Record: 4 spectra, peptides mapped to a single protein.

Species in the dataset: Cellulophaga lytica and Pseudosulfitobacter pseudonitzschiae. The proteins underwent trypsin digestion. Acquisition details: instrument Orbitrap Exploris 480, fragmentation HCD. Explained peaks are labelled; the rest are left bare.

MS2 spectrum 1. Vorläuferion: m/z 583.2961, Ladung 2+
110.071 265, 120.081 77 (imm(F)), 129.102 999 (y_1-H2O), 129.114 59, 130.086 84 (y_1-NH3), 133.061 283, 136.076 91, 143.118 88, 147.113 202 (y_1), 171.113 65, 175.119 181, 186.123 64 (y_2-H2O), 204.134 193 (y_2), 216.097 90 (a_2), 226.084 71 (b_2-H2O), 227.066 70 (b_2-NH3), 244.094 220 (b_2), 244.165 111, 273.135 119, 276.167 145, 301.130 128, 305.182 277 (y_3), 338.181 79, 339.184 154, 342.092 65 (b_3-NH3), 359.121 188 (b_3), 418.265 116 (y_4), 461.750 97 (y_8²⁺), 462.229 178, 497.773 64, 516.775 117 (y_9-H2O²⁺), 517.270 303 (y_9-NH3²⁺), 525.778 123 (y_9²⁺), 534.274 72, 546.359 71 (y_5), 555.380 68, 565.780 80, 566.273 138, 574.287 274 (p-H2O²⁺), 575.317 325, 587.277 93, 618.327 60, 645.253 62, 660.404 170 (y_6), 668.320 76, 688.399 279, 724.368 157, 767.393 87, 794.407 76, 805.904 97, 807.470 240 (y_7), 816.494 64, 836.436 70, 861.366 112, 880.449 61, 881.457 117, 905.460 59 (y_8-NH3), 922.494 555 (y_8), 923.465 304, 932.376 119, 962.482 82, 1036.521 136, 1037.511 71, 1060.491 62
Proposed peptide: DQDFNKITGK (prob. 0.99)

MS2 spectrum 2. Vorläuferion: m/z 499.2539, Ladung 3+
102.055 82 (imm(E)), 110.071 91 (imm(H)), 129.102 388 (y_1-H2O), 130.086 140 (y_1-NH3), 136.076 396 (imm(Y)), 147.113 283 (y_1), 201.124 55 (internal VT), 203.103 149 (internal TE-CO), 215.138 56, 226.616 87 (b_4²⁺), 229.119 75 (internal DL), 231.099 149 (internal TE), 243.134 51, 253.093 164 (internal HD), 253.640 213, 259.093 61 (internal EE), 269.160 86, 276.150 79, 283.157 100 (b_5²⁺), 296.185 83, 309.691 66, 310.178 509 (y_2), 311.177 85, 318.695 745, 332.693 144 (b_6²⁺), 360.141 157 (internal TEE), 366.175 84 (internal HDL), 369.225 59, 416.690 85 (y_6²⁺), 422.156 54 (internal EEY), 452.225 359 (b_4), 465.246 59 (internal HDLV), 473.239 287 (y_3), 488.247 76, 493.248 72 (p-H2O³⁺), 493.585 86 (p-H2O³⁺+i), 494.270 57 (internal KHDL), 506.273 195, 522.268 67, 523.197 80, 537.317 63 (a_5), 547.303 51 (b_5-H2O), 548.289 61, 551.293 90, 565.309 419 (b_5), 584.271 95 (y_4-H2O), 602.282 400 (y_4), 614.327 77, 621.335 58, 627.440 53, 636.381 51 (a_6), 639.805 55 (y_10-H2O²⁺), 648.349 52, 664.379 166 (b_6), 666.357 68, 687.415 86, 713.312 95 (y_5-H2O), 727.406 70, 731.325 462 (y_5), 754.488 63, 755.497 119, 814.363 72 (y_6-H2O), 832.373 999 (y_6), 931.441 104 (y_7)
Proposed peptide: AKHDLVTEEYYK (prob. 0.99)

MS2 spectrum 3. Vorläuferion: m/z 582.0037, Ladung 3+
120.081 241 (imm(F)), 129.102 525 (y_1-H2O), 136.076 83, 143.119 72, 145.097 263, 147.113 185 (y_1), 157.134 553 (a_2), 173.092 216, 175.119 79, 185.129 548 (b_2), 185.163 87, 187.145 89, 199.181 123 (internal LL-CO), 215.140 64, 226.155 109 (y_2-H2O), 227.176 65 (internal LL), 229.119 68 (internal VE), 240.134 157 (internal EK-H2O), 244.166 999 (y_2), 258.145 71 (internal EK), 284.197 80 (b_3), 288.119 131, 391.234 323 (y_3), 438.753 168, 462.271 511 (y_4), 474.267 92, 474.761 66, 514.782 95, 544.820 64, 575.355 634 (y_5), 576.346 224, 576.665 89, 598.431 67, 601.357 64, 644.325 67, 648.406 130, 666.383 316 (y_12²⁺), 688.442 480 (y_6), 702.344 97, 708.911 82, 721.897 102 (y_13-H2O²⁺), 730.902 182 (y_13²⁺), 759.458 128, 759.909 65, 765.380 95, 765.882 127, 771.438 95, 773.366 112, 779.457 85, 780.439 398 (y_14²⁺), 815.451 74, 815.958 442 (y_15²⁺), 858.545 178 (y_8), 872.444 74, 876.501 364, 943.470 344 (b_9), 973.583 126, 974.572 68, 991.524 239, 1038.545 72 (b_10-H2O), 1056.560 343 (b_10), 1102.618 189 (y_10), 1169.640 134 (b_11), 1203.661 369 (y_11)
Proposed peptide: LAVEKTEDGLLIAFPK (prob. 0.99)
Likely co-fragmented peptide: TADPMFLLQK, charge 2, m/z 582.31; its peaks: 173.09 -> b_2, 288.12 -> b_3, 648.41 -> y_5, 876.50 -> y_7, 991.52 -> y_8

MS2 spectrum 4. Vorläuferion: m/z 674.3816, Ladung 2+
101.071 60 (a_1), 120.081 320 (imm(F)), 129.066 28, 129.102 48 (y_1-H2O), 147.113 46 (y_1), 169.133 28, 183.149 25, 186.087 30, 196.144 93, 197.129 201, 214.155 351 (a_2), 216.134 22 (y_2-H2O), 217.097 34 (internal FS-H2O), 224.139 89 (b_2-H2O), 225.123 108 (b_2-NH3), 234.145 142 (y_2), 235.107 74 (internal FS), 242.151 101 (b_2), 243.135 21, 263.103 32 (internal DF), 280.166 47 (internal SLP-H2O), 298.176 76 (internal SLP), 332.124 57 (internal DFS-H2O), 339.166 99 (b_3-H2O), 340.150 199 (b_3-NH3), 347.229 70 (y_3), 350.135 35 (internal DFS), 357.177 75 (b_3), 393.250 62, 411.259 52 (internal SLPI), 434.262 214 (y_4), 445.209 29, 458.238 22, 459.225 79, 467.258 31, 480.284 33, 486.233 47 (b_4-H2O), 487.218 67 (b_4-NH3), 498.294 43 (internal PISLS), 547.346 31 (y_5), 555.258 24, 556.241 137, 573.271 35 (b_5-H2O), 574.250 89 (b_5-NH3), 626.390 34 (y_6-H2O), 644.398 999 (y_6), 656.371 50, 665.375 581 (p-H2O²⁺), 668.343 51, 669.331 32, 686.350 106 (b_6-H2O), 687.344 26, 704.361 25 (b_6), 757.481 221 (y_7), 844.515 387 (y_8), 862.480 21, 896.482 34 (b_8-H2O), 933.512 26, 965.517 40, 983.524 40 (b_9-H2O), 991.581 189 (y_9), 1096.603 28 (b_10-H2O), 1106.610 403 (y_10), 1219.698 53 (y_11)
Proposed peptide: QLDFSLPISLSK (prob. 0.99)

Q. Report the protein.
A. FixH family protein (Celly_2054, F0REA1, Cellulophaga lytica).

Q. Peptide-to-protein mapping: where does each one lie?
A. AKHDLVTEEYYK (33-44), LAVEKTEDGLLIAFPK (66-81), DQDFNKITGK (82-91), QLDFSLPISLSK (101-112).

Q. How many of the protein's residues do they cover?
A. Covered residues: 50/148 (34%).